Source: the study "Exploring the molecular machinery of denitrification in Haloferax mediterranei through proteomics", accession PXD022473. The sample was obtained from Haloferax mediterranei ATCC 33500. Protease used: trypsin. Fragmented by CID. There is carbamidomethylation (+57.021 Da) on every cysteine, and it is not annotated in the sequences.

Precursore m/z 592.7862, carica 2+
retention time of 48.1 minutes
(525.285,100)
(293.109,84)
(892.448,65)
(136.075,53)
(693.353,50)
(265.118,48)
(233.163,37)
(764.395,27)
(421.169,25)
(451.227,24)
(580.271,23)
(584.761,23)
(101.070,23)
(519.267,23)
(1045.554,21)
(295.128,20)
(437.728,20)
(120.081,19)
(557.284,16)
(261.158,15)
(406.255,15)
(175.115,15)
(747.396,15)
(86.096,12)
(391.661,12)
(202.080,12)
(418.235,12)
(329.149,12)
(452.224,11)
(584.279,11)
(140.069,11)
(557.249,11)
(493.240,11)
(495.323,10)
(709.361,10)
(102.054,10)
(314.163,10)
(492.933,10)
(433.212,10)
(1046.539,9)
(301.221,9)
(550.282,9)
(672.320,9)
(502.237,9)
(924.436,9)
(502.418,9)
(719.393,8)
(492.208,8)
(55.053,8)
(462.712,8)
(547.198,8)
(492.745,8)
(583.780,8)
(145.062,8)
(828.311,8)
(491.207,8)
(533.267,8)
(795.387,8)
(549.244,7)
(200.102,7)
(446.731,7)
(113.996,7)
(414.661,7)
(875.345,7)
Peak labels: 295.13: y2; 451.23: y3; 580.27: y4; 693.35: y5; 764.40: y6; 892.45: y7; 446.73: y7²⁺; 293.11: b2; 421.17: b3; 492.21: b4; 433.21: y3-H2O; 437.73: y7-H2O²⁺; 502.24: y8-H2O²⁺; 265.12: a2; 583.78: precursor-H2O²⁺; 200.10: QA internal; 86.10: immonium L/I; 101.07: immonium Q; 102.05: immonium E; 120.08: immonium F; 136.08: immonium Y; 584.28: precursor-H2O²⁺ iso1
Rank 1: YEQALERFE [secure]
Modified residues: none | Formula: C53H77N13O18 | Calculated mass: 1183.5510 Da | Error: +5.8 ppm | Matched intensity: 50% | Backbone bonds with an ion: 6 of 8 | Order not shown by the fragments: Y1-E2, F8-E9